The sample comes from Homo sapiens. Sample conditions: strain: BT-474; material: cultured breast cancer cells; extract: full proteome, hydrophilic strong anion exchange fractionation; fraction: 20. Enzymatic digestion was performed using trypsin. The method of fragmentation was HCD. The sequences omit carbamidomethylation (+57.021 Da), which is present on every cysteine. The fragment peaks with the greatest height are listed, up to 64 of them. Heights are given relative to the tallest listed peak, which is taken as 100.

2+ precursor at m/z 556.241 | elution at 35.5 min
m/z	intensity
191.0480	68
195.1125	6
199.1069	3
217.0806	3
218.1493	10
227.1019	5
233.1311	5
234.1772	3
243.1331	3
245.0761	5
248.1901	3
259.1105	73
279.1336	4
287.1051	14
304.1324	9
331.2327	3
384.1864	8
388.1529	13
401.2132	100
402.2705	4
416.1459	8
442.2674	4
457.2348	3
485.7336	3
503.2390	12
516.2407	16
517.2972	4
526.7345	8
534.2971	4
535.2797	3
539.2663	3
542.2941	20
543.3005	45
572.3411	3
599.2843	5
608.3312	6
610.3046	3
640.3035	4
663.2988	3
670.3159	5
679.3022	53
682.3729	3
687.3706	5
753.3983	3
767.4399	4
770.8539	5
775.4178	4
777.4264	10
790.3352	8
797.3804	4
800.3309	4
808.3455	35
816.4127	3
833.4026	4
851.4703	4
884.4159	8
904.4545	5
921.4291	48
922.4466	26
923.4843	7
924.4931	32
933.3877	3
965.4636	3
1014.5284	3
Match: [Carbamyl]-M[Oxidation]IEYDPER, probability 99%
From protein: H/ACA ribonucleoprotein complex subunit DKC1 (DKC1, O60832) | Protein positions: 204-211 | Neutral mass: 1110.467 Da | Order not fixed by the main ion series: P6-R8
Interpreted peaks:
191.0480	68	b1
195.1125	6	unassigned
199.1069	3	internal PE-CO
217.0806	3	unassigned
218.1493	10	unassigned
227.1019	5	internal PE
233.1311	5	unassigned
234.1772	3	unassigned
243.1331	3	internal IE
245.0761	5	unassigned
248.1901	3	unassigned
259.1105	73	unassigned
279.1336	4	unassigned
287.1051	14	unassigned
304.1324	9	b2
331.2327	3	unassigned
384.1864	8	y3-NH3
388.1529	13	unassigned
401.2132	100	y3
402.2705	4	unassigned
416.1459	8	unassigned
442.2674	4	unassigned
457.2348	3	unassigned
485.7336	3	unassigned
503.2390	12	unassigned
516.2407	16	y4
517.2972	4	unassigned
526.7345	8	unassigned
534.2971	4	unassigned
535.2797	3	unassigned
539.2663	3	unassigned
542.2941	20	unassigned
543.3005	45	unassigned
572.3411	3	unassigned
599.2843	5	unassigned
608.3312	6	unassigned
610.3046	3	unassigned
640.3035	4	unassigned
663.2988	3	unassigned
670.3159	5	unassigned
679.3022	53	y5
682.3729	3	unassigned
687.3706	5	unassigned
753.3983	3	unassigned
767.4399	4	unassigned
770.8539	5	unassigned
775.4178	4	unassigned
777.4264	10	unassigned
790.3352	8	y6-H2O
797.3804	4	unassigned
800.3309	4	unassigned
808.3455	35	y6
816.4127	3	unassigned
833.4026	4	unassigned
851.4703	4	unassigned
884.4159	8	unassigned
904.4545	5	unassigned
921.4291	48	y7
922.4466	26	unassigned
923.4843	7	unassigned
924.4931	32	unassigned
933.3877	3	unassigned
965.4636	3	unassigned
1014.5284	3	unassigned